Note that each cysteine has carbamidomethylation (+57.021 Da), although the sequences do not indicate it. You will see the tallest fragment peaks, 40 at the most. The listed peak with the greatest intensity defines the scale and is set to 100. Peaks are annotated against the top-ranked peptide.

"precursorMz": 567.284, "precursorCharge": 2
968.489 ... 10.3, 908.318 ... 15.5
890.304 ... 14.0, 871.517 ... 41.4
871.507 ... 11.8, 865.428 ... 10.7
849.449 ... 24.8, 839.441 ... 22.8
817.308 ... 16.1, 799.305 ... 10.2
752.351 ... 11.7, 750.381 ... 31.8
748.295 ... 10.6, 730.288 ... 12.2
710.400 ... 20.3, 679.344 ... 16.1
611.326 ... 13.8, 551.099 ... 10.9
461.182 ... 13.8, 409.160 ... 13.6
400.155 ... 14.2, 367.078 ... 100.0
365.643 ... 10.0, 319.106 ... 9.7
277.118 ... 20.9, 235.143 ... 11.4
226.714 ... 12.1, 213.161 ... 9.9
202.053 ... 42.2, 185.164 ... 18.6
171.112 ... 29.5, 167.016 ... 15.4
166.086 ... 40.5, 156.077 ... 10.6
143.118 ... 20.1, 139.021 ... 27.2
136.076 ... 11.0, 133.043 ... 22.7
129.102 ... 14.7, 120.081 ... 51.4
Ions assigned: immonium F at 120.081, y1 at 166.086, a2 at 185.164, b2 at 213.161, y2-18 at 277.118, b5 at 611.326, b6 at 710.400, b7 at 839.441, b8 at 968.489
Top hit: LVNHFVEEF
Reliability: 99%
Close rivals: -
Modified residues: none
Formula: C54H76N12O15
Matched intensity: 25%
Cleavages seen: 5 of 8
Species: Homo sapiens
Measured neutral mass: 1132.553 Da
Specificity: one end was not made by the enzyme
Order not shown by the fragments: L1-V2, N3-F5

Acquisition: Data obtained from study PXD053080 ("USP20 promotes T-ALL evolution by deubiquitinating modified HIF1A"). Taxon: Homo sapiens. The protein sample was treated with trypsin for digestion. What were the spectra measured on? Orbitrap Exploris 480. Fragment m/z values are singly charged equivalents where a charge could be assigned, and as recorded otherwise.